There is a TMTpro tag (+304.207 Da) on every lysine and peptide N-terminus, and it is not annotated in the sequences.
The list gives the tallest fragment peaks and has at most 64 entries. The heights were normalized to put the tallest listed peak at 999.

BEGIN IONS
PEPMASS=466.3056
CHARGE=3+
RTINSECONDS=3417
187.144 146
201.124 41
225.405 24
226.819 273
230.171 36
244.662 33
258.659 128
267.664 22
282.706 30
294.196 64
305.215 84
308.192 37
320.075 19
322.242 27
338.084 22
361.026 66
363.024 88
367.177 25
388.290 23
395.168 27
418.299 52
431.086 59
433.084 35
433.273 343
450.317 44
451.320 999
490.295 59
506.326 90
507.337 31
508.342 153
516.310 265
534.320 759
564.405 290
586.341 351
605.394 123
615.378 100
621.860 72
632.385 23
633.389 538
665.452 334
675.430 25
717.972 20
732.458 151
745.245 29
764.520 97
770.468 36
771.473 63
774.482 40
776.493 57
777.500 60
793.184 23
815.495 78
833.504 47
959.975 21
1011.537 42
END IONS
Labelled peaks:
int TV: 201.124
y2(2+): 282.706
intact tag: 305.215
b1: 433.273
y1: 451.320
a2: 506.326
b2-H2O: 516.310
b2: 534.320
y2: 564.405
a3: 605.394
b3-H2O: 615.378
b3: 633.389
y3: 665.452
b4: 732.458
y4: 764.520
b5-H2O: 815.495
b5: 833.504
Plausible peptides: {"QTVVTIK": 0.99}
Modified residues: only the fixed ones | Chemical formula: C51[13C]14H115N11[15N]4O17 | Precursor mass error: +0.2 ppm | Protein: Translation initiation factor IF-3 (infC, Q6MMK9) | Organism: Bdellovibrio bacteriovorus | Precursor neutral mass: 1395.895 Da | Residues whose order the peaks leave open: none

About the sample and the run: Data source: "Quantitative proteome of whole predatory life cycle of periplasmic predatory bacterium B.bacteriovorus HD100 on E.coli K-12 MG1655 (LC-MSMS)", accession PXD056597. The biological source of the sample is Bdellovibrio bacteriovorus HD100. Conditions of this sample: strain: HD100 and K-12 MG1655; material: cell pellet; genotype: wild type; medium: Ca/HEPES buffer. The proteins underwent trypsin digestion. Instrument of acquisition: Orbitrap Fusion Lumos.